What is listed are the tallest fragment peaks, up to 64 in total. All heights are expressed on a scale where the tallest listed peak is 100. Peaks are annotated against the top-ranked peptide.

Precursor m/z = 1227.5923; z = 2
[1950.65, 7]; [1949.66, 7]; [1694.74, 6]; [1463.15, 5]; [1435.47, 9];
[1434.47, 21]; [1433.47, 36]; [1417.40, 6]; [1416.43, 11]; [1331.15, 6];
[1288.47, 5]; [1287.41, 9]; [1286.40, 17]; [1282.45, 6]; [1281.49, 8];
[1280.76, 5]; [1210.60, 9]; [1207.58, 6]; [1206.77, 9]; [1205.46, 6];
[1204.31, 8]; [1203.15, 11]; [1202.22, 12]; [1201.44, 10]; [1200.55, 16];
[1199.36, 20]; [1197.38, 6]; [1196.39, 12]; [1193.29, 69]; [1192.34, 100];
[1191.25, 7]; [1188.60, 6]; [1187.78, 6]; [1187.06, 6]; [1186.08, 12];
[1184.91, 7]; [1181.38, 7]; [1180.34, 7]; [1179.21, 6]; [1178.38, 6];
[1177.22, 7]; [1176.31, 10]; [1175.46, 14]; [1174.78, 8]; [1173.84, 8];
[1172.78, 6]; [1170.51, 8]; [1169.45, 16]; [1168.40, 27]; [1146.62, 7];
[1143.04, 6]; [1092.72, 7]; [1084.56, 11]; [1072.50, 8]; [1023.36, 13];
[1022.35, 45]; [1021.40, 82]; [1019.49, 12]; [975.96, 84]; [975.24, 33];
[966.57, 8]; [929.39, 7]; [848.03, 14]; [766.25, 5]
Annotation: y5 at 766.25, y8 +PGT at 1021.40, y9 +F at 1168.40, y10 +L at 1281.49, y17 at 1949.66, y17^2+ at 975.96, b12 at 1286.40, b13 +F at 1433.47, y17-18^2+ at 966.57, b13-17 at 1416.43, y8 iso1 at 1022.35, y9 iso1 at 1169.45, y10 iso1 at 1282.45, b12 iso1 at 1287.41, b13-17 iso1 at 1417.40, b13 iso1 at 1434.47, y17 iso1 at 1950.65
Peptide matches:
- (cam)-VNFSPPGDTSNLFPGTWYLER (confidence 40%)
Precursor neutral mass: 2453.170 Da

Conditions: Recorded for this sample: material: liver. Proteolysis: trypsin. The peptide ions were fragmented by CID. MS2 resolution: low (0.5 m/z tolerance).